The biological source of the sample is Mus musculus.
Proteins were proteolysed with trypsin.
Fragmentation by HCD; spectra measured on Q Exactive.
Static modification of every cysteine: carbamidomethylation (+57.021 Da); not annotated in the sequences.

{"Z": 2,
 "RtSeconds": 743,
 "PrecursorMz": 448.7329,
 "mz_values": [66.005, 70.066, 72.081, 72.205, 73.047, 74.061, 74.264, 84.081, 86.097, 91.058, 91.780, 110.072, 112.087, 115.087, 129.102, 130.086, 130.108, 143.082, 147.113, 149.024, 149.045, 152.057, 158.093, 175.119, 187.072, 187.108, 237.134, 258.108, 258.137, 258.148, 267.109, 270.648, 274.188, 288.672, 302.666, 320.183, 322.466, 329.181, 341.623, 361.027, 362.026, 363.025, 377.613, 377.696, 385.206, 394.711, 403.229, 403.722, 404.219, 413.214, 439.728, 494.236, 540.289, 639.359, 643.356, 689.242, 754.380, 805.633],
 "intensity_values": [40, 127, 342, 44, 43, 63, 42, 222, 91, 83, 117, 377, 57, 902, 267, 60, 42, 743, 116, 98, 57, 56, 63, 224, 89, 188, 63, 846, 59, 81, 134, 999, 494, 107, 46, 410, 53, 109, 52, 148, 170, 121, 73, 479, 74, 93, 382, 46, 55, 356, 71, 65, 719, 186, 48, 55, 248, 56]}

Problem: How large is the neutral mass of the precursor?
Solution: The neutral mass is 895.451 Da, from (m/z − 1.00728) × 2.

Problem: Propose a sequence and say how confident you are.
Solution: AADVHEVR [firm, 99%]

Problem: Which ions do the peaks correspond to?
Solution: 72.081 (imm(V)) | 110.072 (imm(H)) | 112.087 (imm(R-17)) | 115.087 (a2) | 143.082 (b2) | 158.093 (y1-17) | 175.119 (y1) | 187.072 (int(AD)) | 237.134 (int(VH)) | 258.108 (b3) | 267.109 (int(HE)) | 270.648 (y4^2) | 274.188 (y2) | 320.183 (y5^2) | 377.696 (y6^2) | 403.229 (y3) | 413.214 (y7^2) | 439.728 (precursor-18^2) | 494.236 (b5) | 540.289 (y4) | 639.359 (y5) | 754.380 (y6)

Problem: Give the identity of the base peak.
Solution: The peak at m/z 270.648 belongs to y4^2, i.e. the last 4 residues (HEVR), charge 2+.

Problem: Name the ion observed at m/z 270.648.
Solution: m/z 270.648: y4^2, the last 4 residues (HEVR), charge 2+.

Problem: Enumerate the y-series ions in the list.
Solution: y1, y2, y3, y4, y5, y6 and y7.